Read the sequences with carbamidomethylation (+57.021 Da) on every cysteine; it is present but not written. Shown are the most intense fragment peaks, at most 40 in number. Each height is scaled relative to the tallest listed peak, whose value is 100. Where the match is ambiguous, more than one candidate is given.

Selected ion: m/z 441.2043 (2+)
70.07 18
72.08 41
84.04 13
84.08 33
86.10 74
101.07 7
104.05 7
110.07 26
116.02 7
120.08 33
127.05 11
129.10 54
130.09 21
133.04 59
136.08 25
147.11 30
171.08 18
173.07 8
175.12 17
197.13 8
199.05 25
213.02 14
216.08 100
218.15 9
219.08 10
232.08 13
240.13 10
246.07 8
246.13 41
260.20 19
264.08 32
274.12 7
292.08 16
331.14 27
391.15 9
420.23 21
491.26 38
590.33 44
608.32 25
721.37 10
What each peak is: 147.11 is y1+ +K | 260.20 is y2+ +L | 420.23 is y3+ +C | 491.26 is y4+ +A | 590.33 is y5+ +V | 721.37 is y6+ +M | 292.08 is b2+ +CM | 391.15 is b3+ +V | 129.10 is y1-H2O+ | 130.09 is y1-NH3+ | 133.04 is a1+ | 264.08 is a2+ | 232.08 is internal AC | 246.13 is internal CL-CO | 274.12 is internal CL | 331.14 is internal VAC | 72.08 is V immonium | 84.08 is K-NH3 immonium | 86.10 is L/I immonium | 104.05 is M immonium
Candidates:
  CMVACLK, probability 0.99
Mods: only the fixed ones | Chemical formula: C35H64N10O10S3 | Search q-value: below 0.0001 | From protein: Vitellogenin domain-containing protein (DPMN_192633, A0A9D4BFA6) | Precursor neutral mass: 880.394 Da

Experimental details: The sample was obtained from Dreissena polymorpha. Peptides were generated by digestion with trypsin. These spectra were measured on Q Exactive.